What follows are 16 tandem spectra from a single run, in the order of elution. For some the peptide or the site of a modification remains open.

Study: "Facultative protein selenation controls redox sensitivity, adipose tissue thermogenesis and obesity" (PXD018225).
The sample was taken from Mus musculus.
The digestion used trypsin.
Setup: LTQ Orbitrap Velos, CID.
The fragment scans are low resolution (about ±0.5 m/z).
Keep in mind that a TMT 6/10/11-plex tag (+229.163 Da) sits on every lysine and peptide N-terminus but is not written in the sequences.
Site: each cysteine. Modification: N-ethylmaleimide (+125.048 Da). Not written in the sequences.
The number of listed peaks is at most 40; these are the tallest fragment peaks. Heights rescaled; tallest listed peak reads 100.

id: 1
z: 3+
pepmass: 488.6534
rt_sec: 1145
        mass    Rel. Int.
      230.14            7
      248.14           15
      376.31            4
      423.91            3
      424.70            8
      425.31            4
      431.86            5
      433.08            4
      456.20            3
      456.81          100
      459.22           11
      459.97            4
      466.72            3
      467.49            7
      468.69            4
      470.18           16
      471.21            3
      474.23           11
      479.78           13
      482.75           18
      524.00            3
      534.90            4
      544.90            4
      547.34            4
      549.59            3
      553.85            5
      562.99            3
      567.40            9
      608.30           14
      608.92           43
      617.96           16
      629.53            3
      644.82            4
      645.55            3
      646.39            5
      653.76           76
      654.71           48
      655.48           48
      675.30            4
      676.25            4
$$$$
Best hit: TSEAIKK (confidence 60%) or TSEAKIK (confidence 30%)
Precursor neutral mass: 1462.938 Da
Fragment annotation for the first candidate: 376.31 = y_1 +K, 459.22 = y_4++ +AIK, 524.00 = y_5++ +E, 567.40 = y_6++ +S, 547.34 = b_3 +TSE, 544.90 = b_6++ +AIK, 482.75 = precursor-H2O+++

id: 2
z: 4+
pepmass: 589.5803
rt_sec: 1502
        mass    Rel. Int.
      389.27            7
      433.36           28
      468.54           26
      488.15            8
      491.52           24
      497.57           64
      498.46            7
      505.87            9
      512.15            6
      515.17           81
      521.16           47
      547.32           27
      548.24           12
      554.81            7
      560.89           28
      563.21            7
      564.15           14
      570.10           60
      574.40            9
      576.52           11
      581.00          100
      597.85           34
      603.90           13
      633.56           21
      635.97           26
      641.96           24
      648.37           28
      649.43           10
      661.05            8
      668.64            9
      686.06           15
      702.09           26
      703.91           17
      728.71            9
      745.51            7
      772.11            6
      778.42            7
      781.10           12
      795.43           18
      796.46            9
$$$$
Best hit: KEYDTIGHSAFTNGK (confidence 99%)
Calculated mass: 2354.2839 Da
Intensity explained: 44%
Precursor neutral mass: 2354.292 Da
Order not shown by the fragments: K1-I6, G14-K15
Fragment annotation: 433.36 = y_2 +GK, 547.32 = y_3 +N, 648.37 = y_4 +T, 795.43 = y_5 +F, 574.40 = y_9++, 633.56 = b_7++, 702.09 = b_8++ +H, 745.51 = b_9++ +S, 781.10 = b_10++ +A, 521.16 = b_10+++, 570.10 = b_11+++ +F, 778.42 = y_5-NH3, 772.11 = b_10-H2O++, 497.57 = b_9+++ or b_4++, 548.24 = y_3 isotope, 649.43 = y_4 isotope, 796.46 = y_5 isotope

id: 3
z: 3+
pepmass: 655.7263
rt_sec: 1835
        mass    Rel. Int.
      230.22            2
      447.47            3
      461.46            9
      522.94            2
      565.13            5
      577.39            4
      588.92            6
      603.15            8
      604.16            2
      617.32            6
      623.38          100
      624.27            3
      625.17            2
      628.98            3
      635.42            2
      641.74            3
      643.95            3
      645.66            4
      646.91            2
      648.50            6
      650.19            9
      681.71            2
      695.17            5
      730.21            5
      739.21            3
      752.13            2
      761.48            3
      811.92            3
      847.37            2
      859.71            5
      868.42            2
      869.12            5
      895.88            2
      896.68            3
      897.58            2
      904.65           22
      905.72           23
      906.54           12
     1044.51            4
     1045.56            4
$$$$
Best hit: NYGKPWLANSK (confidence 99%)
Calculated mass: 1964.1452 Da
Intensity explained: 24%
Precursor neutral mass: 1964.157 Da
Order not shown by the fragments: N1-Y2, G3-K4, P5-W6, S10-K11
Fragment annotation: 577.39 = y_3 +NSK, 648.50 = y_4 +A, 761.48 = y_5 +L, 1044.51 = y_7 +PW, 522.94 = y_7++, 730.21 = y_9++ +GK, 461.46 = b_4++, 603.15 = b_6++ +PW, 695.17 = b_8++ +LA, 752.13 = b_9++ +N, 904.65 = b_4-NH3

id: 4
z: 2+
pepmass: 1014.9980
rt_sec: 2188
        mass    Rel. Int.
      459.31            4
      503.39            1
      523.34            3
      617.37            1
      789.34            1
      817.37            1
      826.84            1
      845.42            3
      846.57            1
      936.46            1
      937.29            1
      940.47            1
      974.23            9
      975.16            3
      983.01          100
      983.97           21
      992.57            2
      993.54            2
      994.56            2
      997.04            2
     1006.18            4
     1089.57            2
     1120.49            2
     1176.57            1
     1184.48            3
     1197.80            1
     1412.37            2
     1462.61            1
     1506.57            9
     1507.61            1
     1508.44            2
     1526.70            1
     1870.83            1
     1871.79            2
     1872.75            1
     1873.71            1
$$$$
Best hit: SSVNCPFSSQDM[Oxidation]K (confidence 90%)
Calculated mass: 2027.9698 Da
Intensity explained: 15%
Precursor neutral mass: 2027.981 Da
Order not shown by the fragments: S1-N4, P6-F7, S9-D11, M12-K13
Fragment annotation: 523.34 = y_2 +M[Oxidation]K, 1184.48 = y_8, 617.37 = b_4, 845.42 = b_5 +C, 1089.57 = b_7 +PF, 1176.57 = b_8 +S, 1506.57 = b_11 +SQD, 1006.18 = precursor-H2O++, 846.57 = b_5 isotope, 1507.61 = b_11 isotope

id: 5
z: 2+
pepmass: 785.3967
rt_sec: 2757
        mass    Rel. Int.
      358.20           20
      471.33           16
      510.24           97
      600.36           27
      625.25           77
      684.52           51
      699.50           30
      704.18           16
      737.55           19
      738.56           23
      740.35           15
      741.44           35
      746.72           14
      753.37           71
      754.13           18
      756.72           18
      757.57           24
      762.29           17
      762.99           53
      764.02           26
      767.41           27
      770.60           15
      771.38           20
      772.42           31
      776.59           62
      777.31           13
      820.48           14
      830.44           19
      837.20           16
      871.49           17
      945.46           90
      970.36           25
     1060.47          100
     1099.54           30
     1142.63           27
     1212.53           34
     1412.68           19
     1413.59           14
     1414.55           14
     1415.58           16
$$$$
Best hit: QIEVMDDFSTR (confidence 99%)
Calculated mass: 1568.7707 Da
Intensity explained: 52%
Precursor neutral mass: 1568.779 Da
Order not shown by the fragments: F8-R11
Fragment annotation: 510.24 = y_4, 625.25 = y_5 +D, 740.35 = y_6 +D, 871.49 = y_7 +M, 970.36 = y_8 +V, 1099.54 = y_9 +E, 1212.53 = y_10 +I, 358.20 = b_1 +Q, 471.33 = b_2 +I, 600.36 = b_3 +E, 699.50 = b_4 +V, 830.44 = b_5 +M, 945.46 = b_6 +D, 1060.47 = b_7 +D, 776.59 = precursor-H2O++

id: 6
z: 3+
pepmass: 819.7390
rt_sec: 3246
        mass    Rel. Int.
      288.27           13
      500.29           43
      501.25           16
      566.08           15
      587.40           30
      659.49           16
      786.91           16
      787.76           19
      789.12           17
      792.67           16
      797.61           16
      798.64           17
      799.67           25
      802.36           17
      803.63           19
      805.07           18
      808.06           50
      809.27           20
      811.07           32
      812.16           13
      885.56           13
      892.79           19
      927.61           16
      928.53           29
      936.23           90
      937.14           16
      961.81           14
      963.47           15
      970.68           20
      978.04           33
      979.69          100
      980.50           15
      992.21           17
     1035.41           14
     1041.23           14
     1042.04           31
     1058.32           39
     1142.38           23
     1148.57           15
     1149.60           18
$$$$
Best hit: SASAISSDSISTSADNFSPDLR (confidence 90%)
Calculated mass: 2456.1870 Da
Intensity explained: 42%
Precursor neutral mass: 2456.195 Da
Order not shown by the fragments: S1-S3, A4-I5, S6-I10, S11-A14, D15-F17, P19-D20
Fragment annotation: 288.27 = y_2 +LR, 500.29 = y_4 +PD, 587.40 = y_5 +S, 963.47 = y_8 +DNF, 992.21 = y_19++, 659.49 = b_5, 1148.57 = b_10, 936.23 = b_17++, 979.69 = b_18++ +S, 1142.38 = b_21++ +PDL, 970.68 = b_18-H2O++, 1035.41 = b_9 or y_20++, 501.25 = y_4 isotope

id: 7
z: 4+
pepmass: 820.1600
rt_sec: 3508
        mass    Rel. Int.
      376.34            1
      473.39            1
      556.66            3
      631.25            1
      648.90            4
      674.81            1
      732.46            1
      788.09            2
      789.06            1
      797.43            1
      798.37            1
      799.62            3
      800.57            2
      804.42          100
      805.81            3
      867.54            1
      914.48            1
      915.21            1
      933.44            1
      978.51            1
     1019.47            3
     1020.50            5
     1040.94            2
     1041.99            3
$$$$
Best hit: DAGASTYM[Oxidation]YEFEYRPSFVSAMRPK (confidence 85%)
Calculated mass: 3276.5990 Da
Intensity explained: 7%
Precursor neutral mass: 3276.611 Da
Order not shown by the fragments: D1-E10, F11-E12, Y13-K24
Fragment annotation: 556.66 = y_12+++, 648.90 = y_14+++ +FE, 805.81 = b_12++

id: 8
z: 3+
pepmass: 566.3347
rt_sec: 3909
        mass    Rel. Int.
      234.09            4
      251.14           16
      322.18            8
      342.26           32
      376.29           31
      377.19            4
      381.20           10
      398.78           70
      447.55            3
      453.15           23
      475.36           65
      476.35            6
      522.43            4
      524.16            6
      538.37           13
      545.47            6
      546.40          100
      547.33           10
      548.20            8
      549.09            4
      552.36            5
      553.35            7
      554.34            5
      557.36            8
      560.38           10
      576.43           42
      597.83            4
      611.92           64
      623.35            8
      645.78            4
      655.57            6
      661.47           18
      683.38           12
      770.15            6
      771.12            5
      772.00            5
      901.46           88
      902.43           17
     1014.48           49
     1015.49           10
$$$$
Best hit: FFVYDLHAVK (confidence 99%)
Calculated mass: 1695.9754 Da
Intensity explained: 80%
Precursor neutral mass: 1695.982 Da
Order not shown by the fragments: F1-F2, Y4-D5
Fragment annotation: 376.29 = y_1 +K, 475.36 = y_2 +V, 546.40 = y_3 +A, 683.38 = y_4 +H, 342.26 = y_4++, 398.78 = y_5++ +L, 524.16 = b_2 +FF, 623.35 = b_3 +V, 901.46 = b_5 +YD, 1014.48 = b_6 +L, 576.43 = b_7++ +H, 611.92 = b_8++ +A, 661.47 = b_9++ +V, 560.38 = precursor-H2O+++, 476.35 = y_2 isotope, 547.33 = y_3 isotope, 902.43 = b_5 isotope, 1015.49 = b_6 isotope

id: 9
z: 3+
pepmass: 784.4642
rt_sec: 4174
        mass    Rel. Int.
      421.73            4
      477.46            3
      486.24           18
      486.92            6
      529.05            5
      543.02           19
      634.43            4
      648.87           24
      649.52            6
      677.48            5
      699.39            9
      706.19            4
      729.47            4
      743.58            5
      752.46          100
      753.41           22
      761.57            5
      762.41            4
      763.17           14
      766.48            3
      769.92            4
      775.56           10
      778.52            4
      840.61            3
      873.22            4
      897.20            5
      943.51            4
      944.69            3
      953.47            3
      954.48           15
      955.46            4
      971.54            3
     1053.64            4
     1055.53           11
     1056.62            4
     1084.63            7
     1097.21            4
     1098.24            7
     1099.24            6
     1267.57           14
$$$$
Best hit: VKGVELPDTPQGLIAEAR (confidence 99%)
Calculated mass: 2350.3626 Da
Intensity explained: 40%
Precursor neutral mass: 2350.371 Da
Order not shown by the fragments: V1-G3, P7-D8, P10-Q11, I14-E16, A17-R18
Fragment annotation: 729.47 = y_7, 954.48 = y_9 +PQ, 1055.53 = y_10 +T, 1267.57 = y_12 +PD, 634.43 = y_12++, 743.58 = b_3 +VKG, 421.73 = b_4++ +V, 971.54 = b_5 +E, 486.24 = b_5++, 1084.63 = b_6 +L, 543.02 = b_6++, 648.87 = b_8++ +PD, 699.39 = b_9++ +T, 840.61 = b_12++ +PQG, 897.20 = b_13++ +L, 1053.64 = b_16++ +IAE, 955.46 = y_9 isotope

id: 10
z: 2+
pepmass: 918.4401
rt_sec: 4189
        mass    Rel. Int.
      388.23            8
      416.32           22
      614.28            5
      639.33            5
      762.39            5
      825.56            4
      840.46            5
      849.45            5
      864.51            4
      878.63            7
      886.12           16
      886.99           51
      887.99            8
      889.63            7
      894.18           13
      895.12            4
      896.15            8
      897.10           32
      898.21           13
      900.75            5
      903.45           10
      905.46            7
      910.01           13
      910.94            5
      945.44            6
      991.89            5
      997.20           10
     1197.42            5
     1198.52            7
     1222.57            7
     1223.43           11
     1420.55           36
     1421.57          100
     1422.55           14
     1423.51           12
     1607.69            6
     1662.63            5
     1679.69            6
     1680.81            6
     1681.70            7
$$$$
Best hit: WPTPECEMVAYR (confidence 90%)
Calculated mass: 1834.8585 Da
Intensity explained: 19%
Precursor neutral mass: 1834.866 Da
Order not shown by the fragments: P2-T3, P4-E5, C6-E7, M8-R12
Fragment annotation: 639.33 = y_5, 1222.57 = y_9, 1420.55 = y_11 +PT, 416.32 = b_1 +W, 614.28 = b_3 +PT, 840.46 = b_5 +PE, 1197.42 = b_7 +CE, 388.23 = a_1

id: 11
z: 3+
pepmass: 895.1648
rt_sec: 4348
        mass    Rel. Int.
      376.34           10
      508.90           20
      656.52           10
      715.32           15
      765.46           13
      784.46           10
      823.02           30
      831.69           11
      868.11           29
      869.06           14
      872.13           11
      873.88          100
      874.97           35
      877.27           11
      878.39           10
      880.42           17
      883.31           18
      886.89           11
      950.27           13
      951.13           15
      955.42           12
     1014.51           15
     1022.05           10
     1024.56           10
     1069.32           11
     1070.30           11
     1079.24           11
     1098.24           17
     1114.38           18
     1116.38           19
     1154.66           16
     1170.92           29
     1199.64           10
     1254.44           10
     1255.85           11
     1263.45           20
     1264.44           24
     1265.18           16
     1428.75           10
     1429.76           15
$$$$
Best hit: MKIPETLEEDQQFM[Oxidation]LK (confidence 99%)
Calculated mass: 2682.4581 Da
Intensity explained: 19%
Precursor neutral mass: 2682.473 Da
Order not shown by the fragments: M1-I3, P4-E9
Fragment annotation: 376.34 = y_1 +K, 1154.66 = y_7, 831.69 = b_3 +MKI, 823.02 = b_10++, 886.89 = b_11++ +Q, 951.13 = b_12++ +Q, 1024.56 = b_13++ +F, 1098.24 = b_14++ +M[Oxidation], 765.46 = b_9++ or y_4-H2O

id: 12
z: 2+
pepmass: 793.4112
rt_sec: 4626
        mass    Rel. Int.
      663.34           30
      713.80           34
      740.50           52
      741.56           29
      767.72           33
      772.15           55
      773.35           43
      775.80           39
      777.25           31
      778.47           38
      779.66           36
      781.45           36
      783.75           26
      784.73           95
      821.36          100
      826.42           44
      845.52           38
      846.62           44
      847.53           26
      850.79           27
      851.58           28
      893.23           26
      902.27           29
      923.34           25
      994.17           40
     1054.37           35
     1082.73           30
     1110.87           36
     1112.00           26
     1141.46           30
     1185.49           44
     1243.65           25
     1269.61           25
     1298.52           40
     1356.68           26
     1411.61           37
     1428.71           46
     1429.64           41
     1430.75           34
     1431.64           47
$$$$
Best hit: SQFAYCMLIR (confidence 99%)
Calculated mass: 1584.7995 Da
Intensity explained: 20%
Precursor neutral mass: 1584.808 Da
Order not shown by the fragments: F3-A4
Fragment annotation: 923.34 = y_6, 1141.46 = y_8 +FA, 1269.61 = y_9 +Q, 663.34 = b_4, 826.42 = b_5 +Y, 1054.37 = b_6 +C, 1185.49 = b_7 +M, 1298.52 = b_8 +L, 1411.61 = b_9 +I

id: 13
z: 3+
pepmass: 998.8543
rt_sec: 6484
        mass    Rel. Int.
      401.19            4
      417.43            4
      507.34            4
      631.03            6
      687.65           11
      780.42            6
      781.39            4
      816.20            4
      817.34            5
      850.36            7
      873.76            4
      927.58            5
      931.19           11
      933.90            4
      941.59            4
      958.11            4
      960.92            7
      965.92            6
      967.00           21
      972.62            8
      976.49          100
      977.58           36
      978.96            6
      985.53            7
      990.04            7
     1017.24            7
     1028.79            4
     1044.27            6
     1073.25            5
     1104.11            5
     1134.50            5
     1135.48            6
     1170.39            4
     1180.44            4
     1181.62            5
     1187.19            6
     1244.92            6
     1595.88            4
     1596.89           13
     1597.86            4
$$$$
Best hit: MKDWAAVLGEADDGNLDLDMK (confidence 90%)
Calculated mass: 2993.5447 Da
Intensity explained: 20%
Precursor neutral mass: 2993.541 Da
Order not shown by the fragments: M1-D3, W4-V7, G9-E10, G14-L16, D17-L18, M20-K21
Fragment annotation: 507.34 = y_2 +MK, 850.36 = y_5 +DLD, 1134.50 = y_8 +GNL, 417.43 = b_3++ +MKD, 631.03 = b_7++, 687.65 = b_8++ +L, 780.42 = b_10++ +GE, 816.20 = b_11++ +A, 873.76 = b_12++ +D, 931.19 = b_13++ +D, 1187.19 = b_18++, 1244.92 = b_19++ +D

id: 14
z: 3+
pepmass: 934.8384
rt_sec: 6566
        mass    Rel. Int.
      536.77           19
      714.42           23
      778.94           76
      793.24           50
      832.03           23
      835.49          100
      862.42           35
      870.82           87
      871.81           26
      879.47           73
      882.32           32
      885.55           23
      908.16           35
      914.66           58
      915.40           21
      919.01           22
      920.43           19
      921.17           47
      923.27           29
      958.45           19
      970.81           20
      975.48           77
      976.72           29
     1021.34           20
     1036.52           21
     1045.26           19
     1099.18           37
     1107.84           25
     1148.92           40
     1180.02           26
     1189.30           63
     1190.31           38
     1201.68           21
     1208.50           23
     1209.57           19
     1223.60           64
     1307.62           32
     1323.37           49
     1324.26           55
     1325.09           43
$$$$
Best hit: QSGSTTALPLYFVGLYCDRK (confidence 90%)
Calculated mass: 2801.4828 Da
Intensity explained: 28%
Precursor neutral mass: 2801.493 Da
Order not shown by the fragments: G3-S4, T5-A7, L10-F12, G14-K20
Fragment annotation: 1208.50 = y_7, 1307.62 = y_8 +V, 914.66 = y_12++, 970.81 = y_13++ +L, 1107.84 = y_16++ +TTA, 1180.02 = y_18++ +GS, 1223.60 = y_19++ +S, 862.42 = b_7, 975.48 = b_8 +L, 536.77 = b_9++ +P, 1021.34 = y_5-NH3, 958.45 = b_8-NH3, 1209.57 = y_7 isotope

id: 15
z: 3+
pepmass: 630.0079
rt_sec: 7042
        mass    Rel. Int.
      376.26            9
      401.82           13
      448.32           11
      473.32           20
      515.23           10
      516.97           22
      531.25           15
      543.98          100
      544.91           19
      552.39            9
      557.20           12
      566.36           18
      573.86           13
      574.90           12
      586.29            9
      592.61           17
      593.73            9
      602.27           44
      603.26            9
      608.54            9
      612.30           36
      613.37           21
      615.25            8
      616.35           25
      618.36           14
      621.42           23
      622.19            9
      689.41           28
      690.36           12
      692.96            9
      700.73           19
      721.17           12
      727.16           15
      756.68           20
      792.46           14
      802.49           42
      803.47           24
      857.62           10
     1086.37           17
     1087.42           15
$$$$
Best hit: QAFLLPICEAAAMR (confidence 60%)
Precursor neutral mass: 1887.002 Da
Fragment annotation: 448.32 = y_4, 1086.37 = y_9, 543.98 = y_9++, 689.41 = b_4, 802.49 = b_5 +L, 721.17 = b_10++, 756.68 = b_11++ +A, 857.62 = b_13++ +AM, 612.30 = b_8-H2O++, 690.36 = b_4 isotope, 803.47 = b_5 isotope

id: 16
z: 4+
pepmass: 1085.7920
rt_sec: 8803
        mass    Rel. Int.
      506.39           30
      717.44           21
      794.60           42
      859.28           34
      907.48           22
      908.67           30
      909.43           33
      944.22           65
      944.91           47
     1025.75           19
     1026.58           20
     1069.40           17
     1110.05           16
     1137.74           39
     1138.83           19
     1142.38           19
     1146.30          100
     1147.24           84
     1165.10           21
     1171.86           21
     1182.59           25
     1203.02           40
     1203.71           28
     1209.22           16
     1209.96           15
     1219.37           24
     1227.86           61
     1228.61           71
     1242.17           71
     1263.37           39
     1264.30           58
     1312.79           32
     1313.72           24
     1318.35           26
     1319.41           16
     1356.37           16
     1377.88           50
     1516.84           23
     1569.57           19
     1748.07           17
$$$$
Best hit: LYPSESYLQNYEVAYPDCSPVHLISEASLVDLNTR (confidence 60%)
Precursor neutral mass: 4339.139 Da
Fragment annotation: 717.44 = y_6, 1146.30 = y_20++, 1227.86 = y_21++ +Y, 1263.37 = y_22++ +A, 1312.79 = y_23++ +V, 506.39 = b_2 +LY, 1069.40 = b_7, 1182.59 = b_8 +L, 794.60 = b_11++ +QNY, 908.67 = b_13++ +EV, 944.22 = b_14++ +A, 1025.75 = b_15++ +Y